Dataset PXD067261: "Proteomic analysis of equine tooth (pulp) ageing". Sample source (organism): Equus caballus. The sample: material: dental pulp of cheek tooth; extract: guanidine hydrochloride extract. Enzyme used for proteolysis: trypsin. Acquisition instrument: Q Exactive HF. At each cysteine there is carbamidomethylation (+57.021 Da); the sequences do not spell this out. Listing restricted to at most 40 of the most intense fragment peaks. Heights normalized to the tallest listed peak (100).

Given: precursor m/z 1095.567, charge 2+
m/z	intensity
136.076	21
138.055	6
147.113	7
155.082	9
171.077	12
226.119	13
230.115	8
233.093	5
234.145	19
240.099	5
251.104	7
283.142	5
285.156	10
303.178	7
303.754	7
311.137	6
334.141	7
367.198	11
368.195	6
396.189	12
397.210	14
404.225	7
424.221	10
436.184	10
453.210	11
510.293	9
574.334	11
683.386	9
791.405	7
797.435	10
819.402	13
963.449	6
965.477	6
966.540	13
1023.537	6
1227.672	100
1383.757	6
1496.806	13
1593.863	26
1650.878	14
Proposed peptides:
1) GSP[Oxidation]GPQGPP[Oxidation]GVP[Oxidation]GP[Oxidation]SGLIGITGAR, 40%
Measured neutral mass: 2189.119 Da
Annotation: 303.178 [y3], 404.225 [y4], 574.334 [y6], 1227.672 [y13], 1383.757 [y15], 1496.806 [y16], 1593.863 [y17], 797.435 [y17++], 1650.878 [y18], 1023.537 [y22++], 963.449 [b11], 683.386 [y15-H2O++], 240.099 [b3-H2O], 230.115 [a3], 155.082 [int(GP)], 171.077 [int(P[Oxidation]G)], 226.119 [int(PQ)], 283.142 [int(GPQ)], 367.198 [int(PP[Oxidation]GV)], 396.189 [int(P[Oxidation]GPQ)], 453.210 [int(P[Oxidation]GPQG)]